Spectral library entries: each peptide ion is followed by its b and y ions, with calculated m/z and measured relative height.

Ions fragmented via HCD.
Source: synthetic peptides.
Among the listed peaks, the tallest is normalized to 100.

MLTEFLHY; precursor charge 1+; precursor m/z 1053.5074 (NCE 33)
245.132/10% <b2+>
319.140/100% <y2+>
346.180/9% <b3+>
432.224/17% <y3+>
475.222/15% <b4+>
579.293/10% <y4+>
622.291/19% <b5+>
708.335/4% <y5+>
735.375/7% <b6+>
809.383/6% <y6+>
872.433/22% <b7+>

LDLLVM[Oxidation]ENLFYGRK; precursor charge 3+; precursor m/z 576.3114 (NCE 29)
147.113/4% <y1+>
229.118/61% <b2+>
262.153/2% <y4++>
335.687/1% <y5++>
342.202/48% <b3+>
360.235/15% <y3+>
449.251/1% <y7++>
455.286/4% <b4+>
513.772/4% <y8++>
523.299/25% <y4+>
554.355/1% <b5+>
587.290/45% <y9++>
636.824/100% <y10++>
670.367/31% <y5+>
693.366/62% <y11++>
749.908/57% <y12++>
783.451/10% <y6+>
807.421/47% <y13++>
897.494/13% <y7+>
944.476/2% <b8+>
1026.537/17% <y8+>
1057.560/1% <b9+>
1173.572/14% <y9+>
1272.641/5% <y10+>

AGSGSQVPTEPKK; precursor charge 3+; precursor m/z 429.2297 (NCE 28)
129.066/2% <b2+>
147.113/5% <y1+>
216.098/4% <b3+>
273.119/7% <b4+>
275.208/1% <y2+>
350.205/20% <y6++>
360.151/3% <b5+>
372.261/31% <y3+>
488.210/12% <b6+>
501.303/4% <y4+>
535.796/2% <y10++>
587.278/1% <b7+>
602.351/9% <y5+>
699.404/100% <y6+>
798.472/10% <y7+>

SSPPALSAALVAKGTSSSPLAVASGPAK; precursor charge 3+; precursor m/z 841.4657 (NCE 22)
175.071/25% <b2+>
553.298/25% <b6+>
910.536/50% <y10+>
985.549/50% <y22++>
1126.136/100% <y25++>
1174.663/50% <y26++>

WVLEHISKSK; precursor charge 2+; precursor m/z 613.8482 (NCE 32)
147.113/31% <y1+>
234.145/22% <y2+>
286.155/56% <b2+>
350.211/9% <y6++>
399.239/6% <b3+>
449.272/25% <y4+>
471.274/38% <y8++>
520.809/25% <y9++>
528.282/3% <b4+>
562.356/22% <y5+>
665.341/6% <b5+>
699.415/34% <y6+>
778.425/6% <b6+>
828.457/38% <y7+>
941.541/100% <y8+>
993.552/6% <b8+>
1040.610/16% <y9+>

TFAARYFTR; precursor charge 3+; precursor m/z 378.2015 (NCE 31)
175.119/15% <y1+>
249.123/4% <b2+>
276.167/3% <y2+>
371.703/1% <y5++>
407.222/12% <y6++>
423.235/6% <y3+>
442.741/100% <y7++>
516.275/41% <y8++>
586.298/16% <y4+>
710.362/4% <b6+>

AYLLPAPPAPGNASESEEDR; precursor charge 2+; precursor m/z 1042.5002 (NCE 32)
175.119/3% <y1+>
235.108/35% <b2+>
290.146/3% <y2+>
348.192/40% <b3+>
419.188/1% <y3+>
461.276/3% <b4+>
558.329/1% <b5+>
595.750/6% <y11++>
629.366/2% <b6+>
631.268/2% <y12++>
635.263/3% <y5+>
679.795/3% <y13++>
728.321/100% <y14++>
763.840/1% <y15++>
812.366/3% <y16++>
851.338/2% <y7+>
868.908/2% <y17++>
922.375/2% <y8+>
1093.439/1% <y10+>
1190.492/14% <y11+>
1261.529/3% <y12+>
1358.582/8% <y13+>
1455.635/21% <y14+>
1526.672/3% <y15+>
1623.724/23% <y16+>

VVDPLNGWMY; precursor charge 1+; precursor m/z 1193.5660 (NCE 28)
199.144/2% <b2+>
313.122/6% <y2+>
314.171/9% <b3+>
411.224/8% <b4+>
499.201/3% <y3+>
524.308/17% <b5+>
638.351/27% <b6+>
670.265/7% <y5+>
695.372/39% <b7+>
783.349/2% <y6+>
880.402/93% <y7+>
881.452/100% <b8+>
995.429/32% <y8+>
1012.492/42% <b9+>

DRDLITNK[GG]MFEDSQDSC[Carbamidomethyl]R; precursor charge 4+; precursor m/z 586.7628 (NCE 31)
175.119/11% <y1+>
333.137/3% <y5++>
335.150/8% <y2+>
357.693/8% <b6++>
387.162/12% <b3+>
422.182/46% <y3+>
500.246/54% <b4+>
535.783/10% <b8++>
537.209/100% <y4+>
601.303/3% <b9++>
613.330/74% <b5+>
665.267/23% <y5+>
714.378/17% <b6+>
739.359/4% <b11++>
752.299/18% <y6+>
758.811/7% <y11++>
796.872/7% <b12++>
828.421/17% <b7+>
840.388/3% <b13++>
867.326/13% <y7+>
996.369/6% <y8+>
1070.559/3% <b8+>
1143.437/7% <y9+>
1201.599/4% <b9+>

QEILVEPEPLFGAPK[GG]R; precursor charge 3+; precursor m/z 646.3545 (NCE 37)
175.119/23% <y1+>
258.108/21% <b2+>
293.177/8% <y4++>
371.193/29% <b3+>
484.277/17% <b4+>
514.310/38% <y3+>
583.345/9% <b5+>
585.347/11% <y4+>
642.368/95% <y5+>
712.388/21% <b6+>
789.437/100% <y6+>
902.521/13% <y7+>
999.573/46% <y8+>

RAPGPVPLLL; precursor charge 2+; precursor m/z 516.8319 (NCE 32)
132.102/12% <y1+>
228.146/3% <b2+>
240.140/4% <b5++>
245.186/26% <y2+>
289.674/10% <b6++>
338.200/35% <b7++>
382.220/7% <b4+>
394.742/3% <b8++>
451.285/2% <b9++>
455.323/14% <y4+>
479.272/3% <b5+>
578.341/100% <b6+>
788.478/83% <b8+>
901.562/14% <b9+>

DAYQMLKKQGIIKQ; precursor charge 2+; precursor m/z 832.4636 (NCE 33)
147.076/39% <y1+>
187.071/14% <b2+>
275.171/100% <y2+>
350.135/44% <b3+>
388.255/19% <y3+>
478.193/46% <b4+>
501.340/2% <y4+>
558.361/11% <y5+>
582.298/3% <b10++>
593.871/6% <y10++>
609.234/36% <b5+>
638.840/5% <b11++>
657.900/7% <y11++>
686.420/9% <y6+>
695.382/5% <b12++>
722.318/12% <b6+>
739.432/11% <y12++>
759.429/28% <b13++>
774.950/5% <y13++>
814.515/22% <y7+>
942.609/18% <y8+>
978.508/8% <b8+>
1055.693/16% <y9+>
1106.566/5% <b9+>
1163.588/4% <b10+>
1186.734/14% <y10+>
1276.672/10% <b11+>
1389.756/6% <b12+>

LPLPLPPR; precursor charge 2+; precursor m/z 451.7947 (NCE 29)
175.119/1% <y1+>
211.144/49% <b2+>
290.184/25% <y5++>
324.228/8% <b3+>
346.726/3% <y6++>
369.224/19% <y3+>
395.253/4% <y7++>
421.281/2% <b4+>
482.309/4% <y4+>
579.361/100% <y5+>
692.445/19% <y6+>
789.498/7% <y7+>